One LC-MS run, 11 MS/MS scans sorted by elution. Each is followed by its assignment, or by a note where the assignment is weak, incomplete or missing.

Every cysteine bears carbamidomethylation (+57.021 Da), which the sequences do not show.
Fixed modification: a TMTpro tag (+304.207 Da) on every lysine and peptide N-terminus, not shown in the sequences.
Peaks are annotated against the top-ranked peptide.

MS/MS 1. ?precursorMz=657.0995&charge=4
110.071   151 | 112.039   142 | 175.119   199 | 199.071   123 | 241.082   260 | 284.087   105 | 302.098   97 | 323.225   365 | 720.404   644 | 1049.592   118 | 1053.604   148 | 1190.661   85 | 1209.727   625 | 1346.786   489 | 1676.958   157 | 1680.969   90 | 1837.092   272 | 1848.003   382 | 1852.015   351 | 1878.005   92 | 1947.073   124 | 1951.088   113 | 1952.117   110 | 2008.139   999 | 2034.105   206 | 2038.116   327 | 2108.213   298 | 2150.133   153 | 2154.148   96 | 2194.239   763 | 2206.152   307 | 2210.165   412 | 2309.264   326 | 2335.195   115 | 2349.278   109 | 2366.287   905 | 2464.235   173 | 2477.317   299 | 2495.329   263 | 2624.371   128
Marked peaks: nothing assigned
Interpretation: no confident match
Precursor neutral mass: 2624.369 Da

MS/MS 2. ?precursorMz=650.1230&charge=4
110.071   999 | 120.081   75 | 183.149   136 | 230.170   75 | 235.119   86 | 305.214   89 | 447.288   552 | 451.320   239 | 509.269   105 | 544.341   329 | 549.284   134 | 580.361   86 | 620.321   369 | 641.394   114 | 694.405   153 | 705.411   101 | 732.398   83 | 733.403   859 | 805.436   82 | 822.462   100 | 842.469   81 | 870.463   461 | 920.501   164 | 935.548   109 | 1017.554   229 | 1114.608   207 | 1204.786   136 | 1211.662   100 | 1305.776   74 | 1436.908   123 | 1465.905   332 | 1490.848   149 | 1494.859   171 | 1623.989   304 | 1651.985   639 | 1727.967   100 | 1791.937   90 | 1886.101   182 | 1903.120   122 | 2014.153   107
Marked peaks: nothing assigned
Interpretation: unassigned
Precursor neutral mass: 2596.463 Da

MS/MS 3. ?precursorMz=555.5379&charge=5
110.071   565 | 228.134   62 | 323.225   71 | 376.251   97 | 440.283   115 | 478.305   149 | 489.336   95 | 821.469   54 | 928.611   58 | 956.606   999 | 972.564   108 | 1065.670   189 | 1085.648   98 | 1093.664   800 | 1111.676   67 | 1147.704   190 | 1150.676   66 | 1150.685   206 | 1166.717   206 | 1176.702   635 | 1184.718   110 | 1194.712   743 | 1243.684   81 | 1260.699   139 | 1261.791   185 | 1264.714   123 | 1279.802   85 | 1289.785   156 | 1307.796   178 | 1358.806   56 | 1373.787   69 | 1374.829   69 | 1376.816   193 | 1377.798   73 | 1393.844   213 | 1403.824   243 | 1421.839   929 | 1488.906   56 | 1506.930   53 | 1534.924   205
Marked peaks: nothing assigned
Interpretation: no peptide assigned
Precursor neutral mass: 2772.653 Da

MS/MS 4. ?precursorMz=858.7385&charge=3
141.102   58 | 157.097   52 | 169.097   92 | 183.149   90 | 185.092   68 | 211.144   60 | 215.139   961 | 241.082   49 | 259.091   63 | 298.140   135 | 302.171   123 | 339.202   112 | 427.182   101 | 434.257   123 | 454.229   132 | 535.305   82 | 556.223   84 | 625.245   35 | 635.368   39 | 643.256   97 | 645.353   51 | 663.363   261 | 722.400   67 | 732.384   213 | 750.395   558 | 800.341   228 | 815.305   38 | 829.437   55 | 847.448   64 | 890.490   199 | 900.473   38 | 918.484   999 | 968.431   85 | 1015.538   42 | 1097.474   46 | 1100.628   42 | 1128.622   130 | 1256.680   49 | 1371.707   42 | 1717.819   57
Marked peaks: nothing assigned
Interpretation: no reliable match
Precursor neutral mass: 2573.194 Da

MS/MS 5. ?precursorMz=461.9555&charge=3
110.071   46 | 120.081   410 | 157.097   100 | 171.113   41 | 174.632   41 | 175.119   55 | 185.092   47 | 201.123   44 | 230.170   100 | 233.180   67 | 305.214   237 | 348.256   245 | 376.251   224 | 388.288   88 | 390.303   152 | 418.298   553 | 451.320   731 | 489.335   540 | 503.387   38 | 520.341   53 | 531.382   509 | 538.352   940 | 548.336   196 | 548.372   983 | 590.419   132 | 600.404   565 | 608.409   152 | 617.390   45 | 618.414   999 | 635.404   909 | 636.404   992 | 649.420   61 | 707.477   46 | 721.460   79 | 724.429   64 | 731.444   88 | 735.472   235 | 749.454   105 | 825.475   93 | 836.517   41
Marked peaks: 451.32 -> y1 +K | 538.35 -> y2 +S | 635.40 -> y3 +P | 418.30 -> b1 +L | 531.38 -> b2 +L | 618.41 -> b3 +S | 749.45 -> b4 +M | 520.34 -> y2-H2O | 617.39 -> y3-H2O | 600.40 -> b3-H2O | 731.44 -> b4-H2O | 390.30 -> a1 | 503.39 -> a2 | 590.42 -> a3 | 721.46 -> a4 | 157.10 -> internal PS-CO | 185.09 -> internal PS | 201.12 -> internal LS | 305.21 -> intact tag
Interpretation: LLSMPSK 0.95
Monoisotopic mass: 1382.8453 Da | Precursor mass error: -0.4 ppm | Cleavages seen: 6 of 6 | Precursor neutral mass: 1382.845 Da

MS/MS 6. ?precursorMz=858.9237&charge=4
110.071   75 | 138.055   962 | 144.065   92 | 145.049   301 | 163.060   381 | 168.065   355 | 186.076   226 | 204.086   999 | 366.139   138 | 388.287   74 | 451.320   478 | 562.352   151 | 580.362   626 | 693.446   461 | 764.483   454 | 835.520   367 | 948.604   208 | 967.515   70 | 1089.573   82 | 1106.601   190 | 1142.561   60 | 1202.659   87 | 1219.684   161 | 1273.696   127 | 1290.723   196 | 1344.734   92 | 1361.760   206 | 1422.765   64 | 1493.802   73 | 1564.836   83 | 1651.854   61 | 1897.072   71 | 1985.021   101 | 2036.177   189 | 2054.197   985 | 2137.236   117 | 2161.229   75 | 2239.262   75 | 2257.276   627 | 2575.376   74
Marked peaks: nothing assigned
Interpretation: no confident match
Precursor neutral mass: 3431.666 Da

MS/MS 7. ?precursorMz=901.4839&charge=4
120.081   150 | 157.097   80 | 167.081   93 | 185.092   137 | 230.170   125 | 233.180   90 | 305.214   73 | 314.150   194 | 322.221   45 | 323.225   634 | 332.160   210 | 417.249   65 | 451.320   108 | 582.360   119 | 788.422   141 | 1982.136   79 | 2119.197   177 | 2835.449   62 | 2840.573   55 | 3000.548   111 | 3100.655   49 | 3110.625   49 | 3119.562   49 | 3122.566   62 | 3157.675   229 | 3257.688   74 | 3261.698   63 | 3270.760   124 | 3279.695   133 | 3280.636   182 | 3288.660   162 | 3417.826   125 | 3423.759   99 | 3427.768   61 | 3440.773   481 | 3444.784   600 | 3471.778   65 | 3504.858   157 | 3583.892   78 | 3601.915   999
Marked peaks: nothing assigned
Interpretation: no confident match
Precursor neutral mass: 3601.906 Da

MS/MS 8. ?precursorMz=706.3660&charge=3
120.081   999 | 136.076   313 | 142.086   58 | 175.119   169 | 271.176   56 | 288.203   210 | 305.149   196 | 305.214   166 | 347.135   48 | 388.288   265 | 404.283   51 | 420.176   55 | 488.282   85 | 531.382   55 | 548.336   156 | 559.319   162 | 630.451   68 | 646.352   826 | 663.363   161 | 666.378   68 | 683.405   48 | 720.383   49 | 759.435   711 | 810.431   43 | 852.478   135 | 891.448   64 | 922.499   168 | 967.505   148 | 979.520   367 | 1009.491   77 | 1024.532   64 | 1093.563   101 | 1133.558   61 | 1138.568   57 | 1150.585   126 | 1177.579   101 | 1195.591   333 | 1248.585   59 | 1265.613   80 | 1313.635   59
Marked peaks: 175.12 -> y1 +R | 1093.56 -> y9 | 1150.59 -> y10 +G | 1265.61 -> y11 +D | 852.48 -> b5 | 967.51 -> b6 +D | 1024.53 -> b7 +G | 1133.56 -> y10-NH3 | 1248.59 -> y11-NH3 | 120.08 -> immonium F | 136.08 -> immonium Y | 305.21 -> intact tag
Interpretation: LAFESDGIIVSNDNYR 0.65
Precursor neutral mass: 2116.076 Da

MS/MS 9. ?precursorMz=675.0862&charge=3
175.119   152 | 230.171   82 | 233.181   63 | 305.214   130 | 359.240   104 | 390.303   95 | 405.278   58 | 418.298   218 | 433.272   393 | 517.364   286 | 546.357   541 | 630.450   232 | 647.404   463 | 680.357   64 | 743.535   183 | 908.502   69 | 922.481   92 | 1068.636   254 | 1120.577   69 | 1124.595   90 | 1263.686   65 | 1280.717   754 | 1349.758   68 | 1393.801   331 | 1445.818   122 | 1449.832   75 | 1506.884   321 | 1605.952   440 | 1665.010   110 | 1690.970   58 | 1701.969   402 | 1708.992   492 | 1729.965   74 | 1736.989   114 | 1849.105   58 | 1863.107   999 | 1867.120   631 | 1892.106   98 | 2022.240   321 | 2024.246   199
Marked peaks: nothing assigned
Interpretation: none found
Precursor neutral mass: 2022.237 Da

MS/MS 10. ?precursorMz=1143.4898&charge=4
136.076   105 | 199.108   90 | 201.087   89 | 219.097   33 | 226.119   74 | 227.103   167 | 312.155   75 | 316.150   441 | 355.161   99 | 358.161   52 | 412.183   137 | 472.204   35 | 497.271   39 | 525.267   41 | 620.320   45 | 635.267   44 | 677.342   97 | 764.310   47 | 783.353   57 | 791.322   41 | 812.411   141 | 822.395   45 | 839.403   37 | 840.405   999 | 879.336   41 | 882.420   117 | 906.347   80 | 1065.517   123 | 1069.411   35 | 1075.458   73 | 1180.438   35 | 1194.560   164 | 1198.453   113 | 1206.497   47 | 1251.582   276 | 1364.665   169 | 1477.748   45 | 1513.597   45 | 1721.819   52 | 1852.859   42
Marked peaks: 219.10 -> y2 +EA | 316.15 -> y3 +P | 1513.60 -> y13 | 620.32 -> b3 +GEE | 677.34 -> b4 +G | 840.41 -> b5 +Y | 1065.52 -> b7 +PQ | 1194.56 -> b8 +E | 1251.58 -> b9 +G | 1364.67 -> b10 +I | 1477.75 -> b11 +L | 1721.82 -> b13 +ED | 1852.86 -> b14 +M | 201.09 -> y2-H2O | 822.40 -> b5-H2O | 812.41 -> a5 | 199.11 -> internal EP-CO | 226.12 -> internal PQ | 227.10 -> internal EP | 312.16 -> internal PVD | 355.16 -> internal PQE | 358.16 -> internal LED | 412.18 -> internal PQEG | 472.20 -> internal PSSEA | 525.27 -> internal PQEGI | 635.27 -> internal PSSEAY | 136.08 -> immonium Y
Interpretation: GEEGYPQEGILEDMPVDPSSEAYEMPSEEGYQDYEPEA 0.90
Monoisotopic mass: 4569.9324 Da | Precursor mass error: -0.5 ppm | Cleavages seen: 13 of 37 | Precursor neutral mass: 4569.930 Da

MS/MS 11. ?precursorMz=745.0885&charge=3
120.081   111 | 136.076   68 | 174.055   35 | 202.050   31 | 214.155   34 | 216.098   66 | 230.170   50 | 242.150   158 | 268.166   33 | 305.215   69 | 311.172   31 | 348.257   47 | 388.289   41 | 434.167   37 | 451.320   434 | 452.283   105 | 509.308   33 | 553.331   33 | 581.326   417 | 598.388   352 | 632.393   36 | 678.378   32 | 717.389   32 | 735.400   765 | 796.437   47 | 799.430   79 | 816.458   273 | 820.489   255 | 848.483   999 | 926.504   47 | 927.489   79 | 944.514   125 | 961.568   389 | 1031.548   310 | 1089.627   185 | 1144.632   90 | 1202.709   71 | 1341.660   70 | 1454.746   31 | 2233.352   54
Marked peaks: nothing assigned
Interpretation: unknown
Precursor neutral mass: 2232.244 Da

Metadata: Sample origin: Rattus norvegicus. The sample: material: hippocampus; time: aged (70 weeks old at start); tmt mix: ethanol gavage and water gavage rats; fraction: 23. Cleavage enzyme: trypsin. Instrument used: Q Exactive HF.